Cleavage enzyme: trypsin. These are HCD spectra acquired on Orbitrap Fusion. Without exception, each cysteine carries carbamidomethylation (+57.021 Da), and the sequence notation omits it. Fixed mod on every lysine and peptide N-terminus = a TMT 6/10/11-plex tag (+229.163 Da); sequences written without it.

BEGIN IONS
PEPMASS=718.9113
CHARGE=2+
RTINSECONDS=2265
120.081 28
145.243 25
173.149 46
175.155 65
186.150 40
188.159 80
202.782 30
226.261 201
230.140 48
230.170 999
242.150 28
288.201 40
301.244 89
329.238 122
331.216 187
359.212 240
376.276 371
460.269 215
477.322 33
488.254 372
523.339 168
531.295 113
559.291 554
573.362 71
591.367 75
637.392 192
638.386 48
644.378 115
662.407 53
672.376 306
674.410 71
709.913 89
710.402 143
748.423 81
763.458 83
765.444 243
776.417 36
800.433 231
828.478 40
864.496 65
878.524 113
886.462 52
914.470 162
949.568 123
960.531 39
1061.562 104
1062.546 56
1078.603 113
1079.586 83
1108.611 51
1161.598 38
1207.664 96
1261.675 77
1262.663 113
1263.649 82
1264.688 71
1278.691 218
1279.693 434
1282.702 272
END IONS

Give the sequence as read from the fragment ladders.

The precursor at m/z 718.9113, charge 2+, has a neutral mass of 1435.808 Da.

y series read C-terminus first; origin at water plus a proton (19.018):
y1 376.276: +357.258 = K(+229.16)
y2 523.339: +147.063 = F
y3 637.392: +114.053 = N
y4 765.444: +128.052 = Q
y5 878.524: +113.080 = L/I
y6 949.568: +71.044 = A
y7 1078.603: +129.035 = E
How far from the last y ion to MH+? 358.21 = E with the terminal +229.16

b ions, from the N-terminus, starting at a proton (1.007):
b1 359.212: +358.205 = E with the terminal +229.16
b2 488.254: +129.042 = E
b3 559.291: +71.037 = A
b4 672.376: +113.085 = L/I
b5 800.433: +128.057 = Q
b6 914.470: +114.037 = N
MH+ less water exceeds the last b ion by 504.33, corresponding to maybe F + K(+229.16); order not shown

For the matched peptide, EEAIQNFK, the calculated mass is 1435.808 Da. Note that the steps do not separate L from I.

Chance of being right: 99%
Fragment assignments:
F immonium	120.081
intact tag	230.170
internal-IQ	242.150
a1	331.216
b1	359.212
y1	376.276
a2	460.269
b2	488.254
y2	523.339
a3	531.295
b3	559.291
y3	637.392
a4	644.378
b4	672.376
prec-18^2+	709.913
prec-17^2+	710.402
y4-17	748.423
y4	765.444
b5	800.433
y5	878.524
b6	914.470
y6	949.568
b7	1061.562
y7	1078.603